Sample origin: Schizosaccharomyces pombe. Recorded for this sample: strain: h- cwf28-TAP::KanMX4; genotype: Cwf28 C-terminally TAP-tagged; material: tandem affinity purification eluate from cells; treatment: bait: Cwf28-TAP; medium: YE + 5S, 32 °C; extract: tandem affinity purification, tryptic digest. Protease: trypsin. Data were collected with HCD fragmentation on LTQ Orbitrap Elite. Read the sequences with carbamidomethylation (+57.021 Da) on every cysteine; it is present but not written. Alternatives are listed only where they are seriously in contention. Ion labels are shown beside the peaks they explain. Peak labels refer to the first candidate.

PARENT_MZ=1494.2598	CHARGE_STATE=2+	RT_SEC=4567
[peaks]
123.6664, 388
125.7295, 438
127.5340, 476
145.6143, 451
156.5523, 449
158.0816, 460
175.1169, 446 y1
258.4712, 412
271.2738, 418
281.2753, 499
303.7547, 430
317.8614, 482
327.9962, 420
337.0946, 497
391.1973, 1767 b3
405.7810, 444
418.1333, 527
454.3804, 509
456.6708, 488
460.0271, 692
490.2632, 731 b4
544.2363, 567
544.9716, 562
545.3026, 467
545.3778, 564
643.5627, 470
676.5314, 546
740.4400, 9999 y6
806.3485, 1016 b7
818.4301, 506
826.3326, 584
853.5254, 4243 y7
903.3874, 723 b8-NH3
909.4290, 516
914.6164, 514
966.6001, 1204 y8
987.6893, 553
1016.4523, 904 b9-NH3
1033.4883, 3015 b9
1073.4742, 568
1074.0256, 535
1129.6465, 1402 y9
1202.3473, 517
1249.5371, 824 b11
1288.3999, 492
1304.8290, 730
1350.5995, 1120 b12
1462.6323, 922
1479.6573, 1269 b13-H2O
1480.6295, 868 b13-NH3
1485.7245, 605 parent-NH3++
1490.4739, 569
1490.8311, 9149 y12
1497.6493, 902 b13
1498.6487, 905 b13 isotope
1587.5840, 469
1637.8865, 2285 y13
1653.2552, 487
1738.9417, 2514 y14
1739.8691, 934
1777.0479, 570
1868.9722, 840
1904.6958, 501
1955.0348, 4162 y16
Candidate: NIYVNSDNISETFPYTYILPQNLLR - strong, 90%
Bond coverage: 12 of 24
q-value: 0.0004
Protein: Pre-mRNA-splicing factor spp42 (spp42, O14187)
Location: 2113-2137
Organism: Schizosaccharomyces pombe